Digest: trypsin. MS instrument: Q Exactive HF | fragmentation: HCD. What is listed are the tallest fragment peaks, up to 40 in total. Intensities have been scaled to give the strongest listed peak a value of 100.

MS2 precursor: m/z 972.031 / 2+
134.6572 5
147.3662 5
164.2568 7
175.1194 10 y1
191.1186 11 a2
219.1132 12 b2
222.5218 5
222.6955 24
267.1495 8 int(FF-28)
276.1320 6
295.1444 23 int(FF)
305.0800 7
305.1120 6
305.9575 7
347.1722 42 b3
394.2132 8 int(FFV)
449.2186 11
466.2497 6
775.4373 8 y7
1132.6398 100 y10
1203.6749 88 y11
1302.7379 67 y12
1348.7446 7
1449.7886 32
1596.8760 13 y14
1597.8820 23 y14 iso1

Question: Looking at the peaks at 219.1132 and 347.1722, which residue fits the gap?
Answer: The gap comes to 128.0590. The residue that fits is glutamine (Q), residue mass 128.0586.

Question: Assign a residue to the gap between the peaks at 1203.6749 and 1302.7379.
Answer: The gap comes to 99.0630. The residue that fits is valine (V), residue mass 99.0684.

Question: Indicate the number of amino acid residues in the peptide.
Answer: Residue count: 17.

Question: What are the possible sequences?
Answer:
1. FAQFFVAPLFLASTLDR, probability 99%

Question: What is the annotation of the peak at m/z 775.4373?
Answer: m/z: 775.4373 | Ion: y7 | Description: the last 7 residues (LASTLDR), charge 1+

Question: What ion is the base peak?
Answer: m/z 1132.6398 represents y10, namely the last 10 residues (PLFLASTLDR), charge 1+.

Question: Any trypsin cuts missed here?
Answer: No.